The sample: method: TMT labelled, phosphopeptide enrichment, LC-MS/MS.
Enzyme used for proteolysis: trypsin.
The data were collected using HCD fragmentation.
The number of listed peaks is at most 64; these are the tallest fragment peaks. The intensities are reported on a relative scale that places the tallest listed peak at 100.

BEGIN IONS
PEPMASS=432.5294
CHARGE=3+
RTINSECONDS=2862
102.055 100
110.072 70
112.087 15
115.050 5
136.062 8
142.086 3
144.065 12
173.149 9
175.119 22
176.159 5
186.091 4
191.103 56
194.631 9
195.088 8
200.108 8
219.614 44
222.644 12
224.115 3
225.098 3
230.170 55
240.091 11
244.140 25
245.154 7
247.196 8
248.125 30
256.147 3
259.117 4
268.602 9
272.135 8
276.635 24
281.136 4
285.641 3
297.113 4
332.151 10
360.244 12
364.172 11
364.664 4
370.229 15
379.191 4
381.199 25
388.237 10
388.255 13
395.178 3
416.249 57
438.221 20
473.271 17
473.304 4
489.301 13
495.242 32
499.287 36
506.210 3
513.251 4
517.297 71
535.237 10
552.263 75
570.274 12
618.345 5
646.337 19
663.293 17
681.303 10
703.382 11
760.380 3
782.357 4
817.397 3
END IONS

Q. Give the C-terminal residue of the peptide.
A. Arginine, symbol R.

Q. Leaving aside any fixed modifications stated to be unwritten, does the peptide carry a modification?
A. The answer is yes: a TMT 6/10/11-plex tag on the N-terminus and phosphorylation on S8.

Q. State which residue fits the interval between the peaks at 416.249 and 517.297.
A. Difference 101.048, in line with threonine (T) (residue mass 101.048).

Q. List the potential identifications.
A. [TMT6plex]-WTEGGGHS[Phospho]R - very high, 99%

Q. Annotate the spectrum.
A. 175.12 y1 | 240.09 y3^2 | 268.60 y4^2 | 297.11 y5^2 | 416.25 b1 | 517.30 b2 | 646.34 b3 | 760.38 b5 | 817.40 b6 | 244.14 y2-H3PO4 | 381.20 y3-H3PO4 | 191.10 y3-H3PO4^2 | 438.22 y4-H3PO4 | 219.61 y4-H3PO4^2 | 495.24 y5-H3PO4 | 248.13 y5-H3PO4^2 | 552.26 y6-H3PO4 | 276.64 y6-H3PO4^2 | 681.30 y7-H3PO4 | 782.36 y8-H3PO4 | 499.29 b2-H2O | 388.26 a1 | 489.30 a2 | 618.35 a3 | 115.05 int(GG) | 195.09 int(GH) | 102.06 Imm-E | 110.07 Imm-H | 112.09 Imm-R-NH3 | 230.17 intact tag

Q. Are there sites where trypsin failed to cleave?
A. No site was missed.

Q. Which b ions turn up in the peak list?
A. b1, b2, b3, b5 and b6.

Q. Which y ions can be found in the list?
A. y1, y3, y4 and y5.

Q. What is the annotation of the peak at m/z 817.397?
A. m/z 817.397: b6, the first 6 residues (WTEGGG), charge 1+.